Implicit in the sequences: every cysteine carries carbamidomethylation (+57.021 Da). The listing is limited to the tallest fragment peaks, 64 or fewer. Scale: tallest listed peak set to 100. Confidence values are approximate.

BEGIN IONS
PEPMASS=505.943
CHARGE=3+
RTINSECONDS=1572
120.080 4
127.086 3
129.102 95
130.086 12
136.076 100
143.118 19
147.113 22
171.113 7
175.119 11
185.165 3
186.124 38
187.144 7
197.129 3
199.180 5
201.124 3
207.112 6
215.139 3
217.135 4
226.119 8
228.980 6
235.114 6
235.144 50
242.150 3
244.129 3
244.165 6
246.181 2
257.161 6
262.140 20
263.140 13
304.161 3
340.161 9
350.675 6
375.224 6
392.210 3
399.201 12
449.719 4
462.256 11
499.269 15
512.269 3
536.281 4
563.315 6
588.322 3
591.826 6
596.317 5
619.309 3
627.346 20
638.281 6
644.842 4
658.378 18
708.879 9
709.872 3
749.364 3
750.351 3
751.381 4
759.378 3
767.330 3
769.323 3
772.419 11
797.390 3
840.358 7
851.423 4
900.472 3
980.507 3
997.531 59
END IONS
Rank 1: VYAGKPQNPVSLDK, probability 99%
Modified residues: none; Formula: C68H110N18O21; Calculated monoisotopic mass: 1514.8093 Da; Explained intensity: 76%; Bond coverage: 12 of 13; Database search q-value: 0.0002; Measured neutral mass: 1514.807 Da
Fragment assignments: imm. Y = 136.076, y1-H2O = 129.102, y9 = 997.531, a2 = 235.144, int. GK = 186.124, y1 = 147.113, y2 = 262.140, y12++ = 627.346, y6 = 658.378, y9++ = 499.269, b2 = 263.140, y1-NH3 = 130.086, y7 = 772.419, y4 = 462.256, int. PQN = 340.161, y13++ = 708.879, int. PQ = 226.119, y3 = 375.224, y10++ = 563.315, int. AGK = 257.161, y11++ = 591.826, int. PQNPV = 536.281, int. SL = 201.124, int. PV = 197.129, int. PVSLD = 512.269, y2-H2O = 244.129, y8 = 900.472, y9-NH3 = 980.507

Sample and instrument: Experimental condition: organism: Metallosphaera javensis and Candidatus Micrarchaeota ARM-1; material: whole cells; treatment: co-culture with symbiont ARM-1. The protease used was trypsin. Precursors were fragmented using HCD; instrument: Orbitrap Exploris 480.